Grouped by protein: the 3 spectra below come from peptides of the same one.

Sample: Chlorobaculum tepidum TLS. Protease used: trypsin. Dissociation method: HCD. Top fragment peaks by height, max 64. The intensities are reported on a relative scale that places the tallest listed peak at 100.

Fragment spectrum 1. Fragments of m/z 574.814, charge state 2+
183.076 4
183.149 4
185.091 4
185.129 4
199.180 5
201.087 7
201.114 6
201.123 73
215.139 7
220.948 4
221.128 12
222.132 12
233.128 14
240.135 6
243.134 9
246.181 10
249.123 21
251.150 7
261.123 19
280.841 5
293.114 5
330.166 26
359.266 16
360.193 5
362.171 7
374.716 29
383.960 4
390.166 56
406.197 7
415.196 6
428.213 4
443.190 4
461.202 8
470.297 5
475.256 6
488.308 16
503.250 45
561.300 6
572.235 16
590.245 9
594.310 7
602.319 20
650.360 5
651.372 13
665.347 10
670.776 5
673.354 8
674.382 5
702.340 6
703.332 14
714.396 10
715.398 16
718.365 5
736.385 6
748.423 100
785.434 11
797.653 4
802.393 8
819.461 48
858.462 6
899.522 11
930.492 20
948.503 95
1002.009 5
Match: SIEAPYELVK [0.99]
Marked peaks: 246.181 = y2; 359.266 = y3; 488.308 = y4; 651.372 = y5; 748.423 = y6; 374.716 = y6^2; 819.461 = y7; 948.503 = y8; 201.123 = b2; 330.166 = b3; 470.297 = y4-H2O; 930.492 = y8-H2O; 183.076 = internal-EA-H2O; 201.087 = internal-EA; 215.139 = internal-IE-CO; 233.128 = internal-PY-CO; 243.134 = internal-IE; 261.123 = internal-PY; 293.114 = internal-YE; 390.166 = internal-PYE; 406.197 = internal-YEL; 461.202 = internal-EAPY; 503.250 = internal-PYEL; 602.319 = internal-PYELV

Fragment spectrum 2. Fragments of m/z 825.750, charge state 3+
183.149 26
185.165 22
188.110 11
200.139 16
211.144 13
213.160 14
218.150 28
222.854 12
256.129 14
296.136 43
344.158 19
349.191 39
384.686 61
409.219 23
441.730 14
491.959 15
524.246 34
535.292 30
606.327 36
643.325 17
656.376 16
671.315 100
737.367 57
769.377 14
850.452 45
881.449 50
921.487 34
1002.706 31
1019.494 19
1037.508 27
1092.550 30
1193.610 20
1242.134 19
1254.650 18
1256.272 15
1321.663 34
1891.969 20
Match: GTHIDFPISSVGATGNALMASVMAK [0.99]
Marked peaks: 218.150 = y2; 349.191 = y3; 535.292 = y5; 606.327 = y6; 737.367 = y7; 850.452 = y8; 921.487 = y9; 1092.550 = y11; 1193.610 = y12; 1321.663 = y14; 296.136 = b3; 409.219 = b4; 524.246 = b5; 671.315 = b6; 384.686 = b7^2; 881.449 = b8; 200.139 = y2-H2O; 1037.508 = b10-H2O; 183.149 = internal-PI-CO; 211.144 = internal-PI; 344.158 = internal-ATGN

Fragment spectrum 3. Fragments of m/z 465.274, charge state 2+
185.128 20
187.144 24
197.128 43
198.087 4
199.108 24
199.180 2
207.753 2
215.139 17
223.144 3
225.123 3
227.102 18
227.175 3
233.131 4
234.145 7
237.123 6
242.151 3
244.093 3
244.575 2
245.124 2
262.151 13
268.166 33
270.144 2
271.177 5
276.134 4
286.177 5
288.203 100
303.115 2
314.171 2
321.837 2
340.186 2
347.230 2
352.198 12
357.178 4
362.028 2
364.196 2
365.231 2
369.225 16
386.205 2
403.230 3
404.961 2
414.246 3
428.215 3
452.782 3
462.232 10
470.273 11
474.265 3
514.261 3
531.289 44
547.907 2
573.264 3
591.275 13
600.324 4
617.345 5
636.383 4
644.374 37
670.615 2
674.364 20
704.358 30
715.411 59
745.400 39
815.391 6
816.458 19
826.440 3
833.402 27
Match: LTALGADIR [0.99]
Marked peaks: 288.203 = y2; 403.230 = y3; 474.265 = y4; 531.289 = y5; 644.374 = y6; 715.411 = y7; 816.458 = y8; 215.139 = b2; 286.177 = b3; 271.177 = y2-NH3; 386.205 = y3-NH3; 514.261 = y5-NH3; 197.128 = b2-H2O; 268.166 = b3-H2O; 187.144 = a2; 185.128 = internal-AL; 242.151 = internal-ALG; 244.093 = internal-GAD; 357.178 = internal-LGAD

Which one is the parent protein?
UDP-N-acetylglucosamine 1-carboxyvinyltransferase (murA, Q8KEX7).

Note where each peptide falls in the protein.
SIEAPYELVK (81-90), GTHIDFPISSVGATGNALMASVMAK (156-180), LTALGADIR (408-416).

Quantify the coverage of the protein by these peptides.
10% of the sequence (44 out of 424 residues).